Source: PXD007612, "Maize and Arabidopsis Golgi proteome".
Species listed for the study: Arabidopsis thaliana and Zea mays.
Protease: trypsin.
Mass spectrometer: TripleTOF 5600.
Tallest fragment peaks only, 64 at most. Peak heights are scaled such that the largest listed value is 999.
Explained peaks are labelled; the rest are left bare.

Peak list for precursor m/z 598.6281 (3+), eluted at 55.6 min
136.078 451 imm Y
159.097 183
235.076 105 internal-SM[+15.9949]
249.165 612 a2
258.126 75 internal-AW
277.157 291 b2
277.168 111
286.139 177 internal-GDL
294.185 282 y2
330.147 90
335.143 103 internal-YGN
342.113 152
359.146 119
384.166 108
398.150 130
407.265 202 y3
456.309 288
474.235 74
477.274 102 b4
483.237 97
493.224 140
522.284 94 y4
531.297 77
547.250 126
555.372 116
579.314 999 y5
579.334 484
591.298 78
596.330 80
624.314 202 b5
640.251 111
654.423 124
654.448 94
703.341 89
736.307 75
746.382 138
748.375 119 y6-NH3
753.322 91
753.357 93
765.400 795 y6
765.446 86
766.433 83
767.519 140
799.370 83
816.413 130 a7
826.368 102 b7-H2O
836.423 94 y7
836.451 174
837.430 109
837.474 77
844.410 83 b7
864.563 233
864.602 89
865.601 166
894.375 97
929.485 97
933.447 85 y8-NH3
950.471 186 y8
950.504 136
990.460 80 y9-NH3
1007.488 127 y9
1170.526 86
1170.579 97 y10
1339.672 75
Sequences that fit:
#1 YLLSM[+15.9949]YGNAWGDLFK	99%
PTMs: oxidation on M5 | Precursor error: +7.3 ppm | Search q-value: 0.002 | Neutral mass: 1792.862 Da | Stretches of unproven order: Y1-L2, L3-S4, F14-K15